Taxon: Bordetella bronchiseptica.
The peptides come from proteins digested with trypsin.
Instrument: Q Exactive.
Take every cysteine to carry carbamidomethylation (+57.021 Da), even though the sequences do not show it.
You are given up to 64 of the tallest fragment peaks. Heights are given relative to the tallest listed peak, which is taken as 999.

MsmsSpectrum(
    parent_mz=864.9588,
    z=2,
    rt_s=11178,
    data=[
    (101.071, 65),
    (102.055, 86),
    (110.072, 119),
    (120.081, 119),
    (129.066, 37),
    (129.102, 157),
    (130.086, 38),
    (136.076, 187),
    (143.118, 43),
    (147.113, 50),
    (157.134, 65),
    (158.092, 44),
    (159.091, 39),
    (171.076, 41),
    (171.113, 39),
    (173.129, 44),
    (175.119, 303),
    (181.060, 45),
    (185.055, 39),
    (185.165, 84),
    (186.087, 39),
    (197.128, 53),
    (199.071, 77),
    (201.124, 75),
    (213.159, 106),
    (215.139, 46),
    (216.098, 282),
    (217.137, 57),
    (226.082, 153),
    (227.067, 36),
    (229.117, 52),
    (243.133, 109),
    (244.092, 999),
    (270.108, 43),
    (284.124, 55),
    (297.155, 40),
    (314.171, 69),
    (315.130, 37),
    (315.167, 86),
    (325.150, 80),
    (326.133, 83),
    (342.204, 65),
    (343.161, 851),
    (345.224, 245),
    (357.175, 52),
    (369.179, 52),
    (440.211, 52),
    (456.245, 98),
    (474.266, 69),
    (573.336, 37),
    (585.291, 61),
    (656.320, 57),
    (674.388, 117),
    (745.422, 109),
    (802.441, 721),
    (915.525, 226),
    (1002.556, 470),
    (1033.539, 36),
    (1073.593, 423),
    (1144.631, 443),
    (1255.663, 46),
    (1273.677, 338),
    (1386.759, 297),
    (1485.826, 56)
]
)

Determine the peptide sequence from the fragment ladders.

The neutral mass is 1727.903 Da for the 2+ precursor at m/z 864.9588.

y series read C-terminus first; origin at water plus a proton (19.018):
y1 175.119: +156.101 = R
y3 345.224: +170.105 = a gap that fits A + V, or G + L/I (order open)
y4 474.266: +129.042 = E
y5 573.336: +99.070 = V
y6 674.388: +101.052 = T
y7 745.422: +71.034 = A
y8 802.441: +57.019 = G
y9 915.525: +113.084 = L/I
y10 1002.556: +87.031 = S
y11 1073.593: +71.037 = A
y12 1144.631: +71.038 = A
y13 1273.677: +129.046 = E
y14 1386.759: +113.082 = L/I
y15 1485.826: +99.067 = V
Intact peptide (MH+) less the final y ion: 243.08 = a gap that fits D + Q, or E + N, or G + W (order open)

b ladder as read from the N-terminus, with a proton (1.007) as the base:
b2 244.092: +243.085 = a gap that fits D + Q, or E + N, or G + W (order open)
b3 343.161: +99.069 = V
b4 456.245: +113.084 = L/I
b5 585.291: +129.046 = E
b6 656.320: +71.029 = A
b? 1255.663: +599.343 = a gap of unknown composition

Putting the steps together: (243.085 Da)VLEAASLGATVE(170.105 Da)R. This is not a full sequence. Read L as L or I.

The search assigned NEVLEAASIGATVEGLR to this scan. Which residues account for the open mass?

The gap of 243.085 is NE, calculated 243.086.
The gap of 170.105 is GL, calculated 170.106.
Total: 1727.905 Da calculated, 1727.903 Da from the precursor.

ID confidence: 99%
Peak assignments: 175.119 (y1) | 345.224 (y3) | 474.266 (y4) | 573.336 (y5) | 674.388 (y6) | 745.422 (y7) | 802.441 (y8) | 915.525 (y9) | 1002.556 (y10) | 1073.593 (y11) | 1144.631 (y12) | 1273.677 (y13) | 1386.759 (y14) | 1485.826 (y15) | 244.092 (b2) | 343.161 (b3) | 456.245 (b4) | 585.291 (b5) | 656.320 (b6) | 1255.663 (b13) | 158.092 (y1-NH3) | 226.082 (b2-H2O) | 227.067 (b2-NH3) | 325.150 (b3-H2O) | 326.133 (b3-NH3) | 216.098 (a2) | 315.167 (a3) | 101.071 (internal GA-CO) | 129.066 (internal GA) | 143.118 (internal IG-CO) | 171.113 (internal IG) | 173.129 (internal SI-CO) | 185.165 (internal VL-CO) | 201.124 (internal SI) | 213.159 (internal VL) | 215.139 (internal LE-CO) | 229.117 (internal EV) | 243.133 (internal LE) | 314.171 (internal LEA) | 342.204 (internal EVL) | 102.055 (imm. E)